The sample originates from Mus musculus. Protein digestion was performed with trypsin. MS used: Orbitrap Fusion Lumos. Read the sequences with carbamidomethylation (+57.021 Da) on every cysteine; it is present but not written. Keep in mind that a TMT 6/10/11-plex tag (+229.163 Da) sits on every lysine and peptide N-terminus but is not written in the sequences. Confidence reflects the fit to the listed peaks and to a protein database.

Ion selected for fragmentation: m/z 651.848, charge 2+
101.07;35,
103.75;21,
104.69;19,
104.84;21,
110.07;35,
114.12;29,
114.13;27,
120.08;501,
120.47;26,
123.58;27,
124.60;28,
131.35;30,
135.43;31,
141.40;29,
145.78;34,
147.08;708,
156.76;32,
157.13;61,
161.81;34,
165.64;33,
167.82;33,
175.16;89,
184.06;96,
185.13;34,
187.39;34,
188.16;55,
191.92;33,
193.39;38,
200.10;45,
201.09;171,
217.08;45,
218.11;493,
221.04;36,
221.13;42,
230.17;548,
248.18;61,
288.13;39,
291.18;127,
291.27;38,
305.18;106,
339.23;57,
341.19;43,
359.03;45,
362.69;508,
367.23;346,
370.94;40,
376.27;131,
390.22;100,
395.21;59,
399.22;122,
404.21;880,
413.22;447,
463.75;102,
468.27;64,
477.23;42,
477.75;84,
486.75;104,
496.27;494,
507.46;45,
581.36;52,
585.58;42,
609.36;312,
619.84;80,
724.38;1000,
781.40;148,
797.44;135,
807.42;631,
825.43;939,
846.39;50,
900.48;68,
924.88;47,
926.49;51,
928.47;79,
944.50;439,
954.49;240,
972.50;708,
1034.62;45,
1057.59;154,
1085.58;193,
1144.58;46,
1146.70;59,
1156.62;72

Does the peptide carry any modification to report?
No, nothing to report.

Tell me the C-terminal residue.
Glutamine (Q)

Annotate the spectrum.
[(101.07, "Imm-Q"), (110.07, "Imm-H"), (120.08, "Imm-F"), (147.08, "y1"), (157.13, "internal LA-CO"), (185.13, "internal LA"), (200.10, "y2-H2O"), (201.09, "y2-NH3"), (217.08, "internal DT"), (218.11, "y2"), (230.17, "cleaved tag"), (339.23, "a1"), (362.69, "b4²⁺"), (367.23, "b1"), (404.21, "b5-H2O²⁺"), (413.22, "b5²⁺"), (468.27, "a2"), (477.23, "internal LDTF"), (477.75, "b6-H2O²⁺"), (486.75, "b6²⁺"), (496.27, "b2"), (581.36, "a3"), (609.36, "b3"), (724.38, "b4"), (797.44, "a5"), (807.42, "y7"), (825.43, "b5"), (944.50, "a6"), (954.49, "b6-H2O"), (972.50, "b6"), (1057.59, "a7"), (1085.58, "b7"), (1156.62, "b8")]

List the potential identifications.
1. HELDTFLAQ - confident

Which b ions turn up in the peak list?
b1, b2, b3, b4, b5, b6, b7 and b8.

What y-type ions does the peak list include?
y1, y2 and y7.

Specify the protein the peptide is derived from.
Constitutive coactivator of PPAR-gamma-like protein 2 (Fam120c, Q8C3F2), residues 780 to 788.